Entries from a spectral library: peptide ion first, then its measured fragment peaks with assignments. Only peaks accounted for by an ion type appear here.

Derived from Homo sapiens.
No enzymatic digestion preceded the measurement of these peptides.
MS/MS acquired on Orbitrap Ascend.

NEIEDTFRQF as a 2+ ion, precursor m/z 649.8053
(120.081,47) (immonium F)
(166.086,17) (y1)
(199.072,57) (internal DT-H2O)
(215.139,56) (internal EI-CO)
(216.098,289) (a2)
(217.082,12) (internal DT)
(226.082,202) (b2-H2O)
(227.066,19) (b2-NH3)
(243.134,28) (internal EI)
(244.093,329) (b2)
(245.077,15) (internal ED)
(276.134,21) (y2-H2O)
(277.119,22) (y2-NH3)
(294.145,26) (y2)
(339.166,17) (b3-H2O)
(340.151,33) (b3-NH3)
(357.177,193) (b3)
(433.219,21) (y3-NH3)
(450.246,58) (y3)
(486.218,11) (b4)
(533.283,11) (internal TFRQ)
(597.314,101) (y4)
(698.363,289) (y5)
(795.373,35) (y6-H2O)
(796.365,31) (y6-NH3)
(813.389,424) (y6)
(924.421,170) (y7-H2O)
(942.432,999) (y7)
(988.440,12) (b8-NH3)
(1005.464,69) (b8)
(1037.500,16) (y8-H2O)
(1038.493,26) (y8-NH3)
(1055.516,859) (y8)
(1133.520,15) (b9)
(1166.547,15) (y9-H2O)
(1184.555,15) (y9)
Conf.: almost certain